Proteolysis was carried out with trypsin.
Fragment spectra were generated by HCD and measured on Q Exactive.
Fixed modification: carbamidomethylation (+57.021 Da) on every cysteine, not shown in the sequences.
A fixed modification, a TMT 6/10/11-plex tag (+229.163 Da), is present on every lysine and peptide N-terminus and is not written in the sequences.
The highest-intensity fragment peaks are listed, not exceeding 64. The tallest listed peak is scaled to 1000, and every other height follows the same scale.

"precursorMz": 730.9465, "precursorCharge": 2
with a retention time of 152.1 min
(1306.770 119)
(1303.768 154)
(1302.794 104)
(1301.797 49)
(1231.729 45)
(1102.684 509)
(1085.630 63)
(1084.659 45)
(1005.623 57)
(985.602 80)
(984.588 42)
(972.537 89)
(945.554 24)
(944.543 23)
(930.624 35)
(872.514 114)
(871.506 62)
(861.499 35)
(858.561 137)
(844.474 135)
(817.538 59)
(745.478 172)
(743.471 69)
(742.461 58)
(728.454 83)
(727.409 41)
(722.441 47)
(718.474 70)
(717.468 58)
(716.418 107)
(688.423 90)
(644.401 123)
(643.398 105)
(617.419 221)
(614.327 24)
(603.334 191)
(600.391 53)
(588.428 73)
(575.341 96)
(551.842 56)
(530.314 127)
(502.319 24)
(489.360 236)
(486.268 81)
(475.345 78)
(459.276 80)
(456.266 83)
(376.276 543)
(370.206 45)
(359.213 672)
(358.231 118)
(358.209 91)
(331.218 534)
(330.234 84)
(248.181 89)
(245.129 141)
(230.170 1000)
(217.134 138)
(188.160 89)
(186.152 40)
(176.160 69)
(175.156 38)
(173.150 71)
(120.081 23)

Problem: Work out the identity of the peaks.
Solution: 120.081 is imm(F); 217.134 is int PF-CO; 230.170 is tag ion; 245.129 is int PF; 331.218 is a_1; 359.213 is b_1; 370.206 is int LQQ; 376.276 is y_1; 456.266 is b_2; 486.268 is int PFLQ; 489.360 is y_2; 551.842 is y_7++; 575.341 is a_3; 600.391 is y_3-NH3; 603.334 is b_3; 614.327 is int PFLQQ; 617.419 is y_3; 688.423 is a_4; 716.418 is b_4; 722.441 is parent-NH3++; 727.409 is int PFLQQL; 728.454 is y_4-NH3; 745.478 is y_4; 844.474 is b_5; 858.561 is y_5; 944.543 is a_6; 945.554 is a_6 13C; 972.537 is b_6; 1005.623 is y_6; 1085.630 is b_7; 1102.684 is y_7

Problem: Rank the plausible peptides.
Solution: EPFLQQLK
Match probability: 99%

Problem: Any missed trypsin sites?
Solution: It has none.